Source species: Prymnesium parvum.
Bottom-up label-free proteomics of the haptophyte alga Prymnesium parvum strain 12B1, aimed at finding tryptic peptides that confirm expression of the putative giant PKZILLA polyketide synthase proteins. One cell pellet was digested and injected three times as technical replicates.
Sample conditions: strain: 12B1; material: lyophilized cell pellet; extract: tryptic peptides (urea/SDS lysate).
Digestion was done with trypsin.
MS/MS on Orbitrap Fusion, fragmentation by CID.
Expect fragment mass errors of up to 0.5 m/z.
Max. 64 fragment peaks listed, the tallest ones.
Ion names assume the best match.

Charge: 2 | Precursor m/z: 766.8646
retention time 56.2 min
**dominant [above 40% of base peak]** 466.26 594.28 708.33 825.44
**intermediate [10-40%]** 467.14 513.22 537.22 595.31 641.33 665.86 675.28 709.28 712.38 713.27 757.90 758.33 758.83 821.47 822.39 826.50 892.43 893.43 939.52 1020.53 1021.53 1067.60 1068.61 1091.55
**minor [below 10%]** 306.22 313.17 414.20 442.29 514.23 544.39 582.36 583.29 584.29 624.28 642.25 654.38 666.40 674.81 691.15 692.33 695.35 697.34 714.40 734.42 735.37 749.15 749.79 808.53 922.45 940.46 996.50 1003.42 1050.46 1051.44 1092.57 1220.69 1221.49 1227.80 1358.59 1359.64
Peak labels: 306.22: y2, 466.26: y3, 537.22: y4, 594.28: y5, 708.33: y6, 821.47: y7, 892.43: y8, 1020.53: y9, 1091.55: y10, 1220.69: y11, 674.81: y12²⁺, 313.17: b3, 442.29: b4, 513.22: b5, 641.33: b6, 712.38: b7, 825.44: b8, 939.52: b9, 996.50: b10, 1067.60: b11, 1358.59: b13, 1003.42: y9-NH3, 665.86: y12-H2O²⁺, 624.28: b6-NH3, 695.35: b7-NH3, 808.53: b8-NH3, 922.45: b9-NH3, 1050.46: b11-NH3, 414.20: a4, 757.90: precursor-H2O²⁺, 467.14: y3 isotope, 514.23: b5 isotope, 595.31: y5 isotope, 642.25: b6 isotope, 709.28: y6 isotope, 713.27: b7 isotope, 822.39: y7 isotope, 826.50: b8 isotope, 893.43: y8 isotope, 940.46: b9 isotope, 1021.53: y9 isotope, 1051.44: b11-NH3 isotope, 1068.61: b11 isotope, 1092.57: y10 isotope, 1221.49: y11 isotope, 1359.64: b13 isotope
Putative IDs:
  ALQEAQAINGAC[+57.0215]MR 0.99
Modified residues: carbamidomethylation on C12
Formula: C61H105N21O21S2
Monoisotopic mass: 1531.7235 Da
Matched intensity: 88%
From protein: ATP-grasp domain-containing protein (AB1Y20_020128, A0AB34JWF2)
Neutral mass: 1531.715 Da